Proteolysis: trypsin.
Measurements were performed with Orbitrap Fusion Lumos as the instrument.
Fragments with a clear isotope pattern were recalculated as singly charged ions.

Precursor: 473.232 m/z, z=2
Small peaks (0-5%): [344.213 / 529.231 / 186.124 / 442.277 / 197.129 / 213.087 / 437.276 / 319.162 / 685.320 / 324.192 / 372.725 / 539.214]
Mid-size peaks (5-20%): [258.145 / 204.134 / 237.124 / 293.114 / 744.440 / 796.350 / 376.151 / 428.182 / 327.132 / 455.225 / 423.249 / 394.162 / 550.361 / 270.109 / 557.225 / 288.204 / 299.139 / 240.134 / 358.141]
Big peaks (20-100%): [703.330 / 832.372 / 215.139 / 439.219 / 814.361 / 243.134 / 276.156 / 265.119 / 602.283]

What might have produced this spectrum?
IETYYEK - almost certain, 99%

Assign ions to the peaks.
276.16 → y2
439.22 → y3
602.28 → y4
703.33 → y5
832.37 → y6
243.13 → b2
258.15 → y2-H2O
685.32 → y5-H2O
814.36 → y6-H2O
215.14 → a2
237.12 → internal TY-CO
265.12 → internal TY
293.11 → internal YE
299.14 → internal YY-CO
327.13 → internal YY
376.15 → internal ETY-H2O
394.16 → internal ETY
428.18 → internal TYY
557.23 → internal ETYY

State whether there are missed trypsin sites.
There are none.